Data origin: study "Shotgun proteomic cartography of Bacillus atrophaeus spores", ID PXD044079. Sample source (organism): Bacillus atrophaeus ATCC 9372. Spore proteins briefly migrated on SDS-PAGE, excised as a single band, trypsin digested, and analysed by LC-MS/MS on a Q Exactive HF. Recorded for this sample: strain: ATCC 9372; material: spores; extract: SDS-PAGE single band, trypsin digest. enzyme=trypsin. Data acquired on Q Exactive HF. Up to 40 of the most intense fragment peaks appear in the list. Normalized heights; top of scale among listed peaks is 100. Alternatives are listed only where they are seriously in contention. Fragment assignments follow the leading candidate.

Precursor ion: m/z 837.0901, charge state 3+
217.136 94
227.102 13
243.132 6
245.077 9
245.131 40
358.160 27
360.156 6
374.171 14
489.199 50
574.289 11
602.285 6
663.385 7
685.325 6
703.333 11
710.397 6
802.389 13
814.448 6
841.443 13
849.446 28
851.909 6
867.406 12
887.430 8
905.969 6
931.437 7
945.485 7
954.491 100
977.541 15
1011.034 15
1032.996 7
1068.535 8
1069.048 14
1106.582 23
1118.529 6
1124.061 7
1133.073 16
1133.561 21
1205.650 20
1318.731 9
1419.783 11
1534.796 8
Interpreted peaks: 663.385 -> y5 | 849.446 -> y7 | 977.541 -> y8 | 1106.582 -> y9 | 1205.650 -> y10 | 1318.731 -> y11 | 1419.783 -> y12 | 710.397 -> y12++ | 1534.796 -> y13 | 841.443 -> y14++ | 905.969 -> y15++ | 954.491 -> y16++ | 1011.034 -> y17++ | 1068.535 -> y18++ | 1133.073 -> y19++ | 245.131 -> b2 | 374.171 -> b3 | 489.199 -> b4 | 602.285 -> b5 | 945.485 -> y16-H2O++ | 1124.061 -> y19-H2O++ | 217.136 -> a2 | 574.289 -> a5 | 227.102 -> internal-PE | 243.132 -> internal-LE | 245.077 -> internal-ED | 358.160 -> internal-LED | 703.333 -> internal-PEFDTL
Proposed sequence: MLEDLPEFDTLVEKGEFQQIK
Probability correct: 0.99
Other contenders: none
Calculated mass: 2508.2458 Da
Mass error: +1.1 ppm
Bonds covered: 14 of 20
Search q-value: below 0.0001
Protein: Metal-dependent carboxypeptidase (BATR1942_08895, A0ABN3ZD92)
Location: 434-454
Organism: Bacillus atrophaeus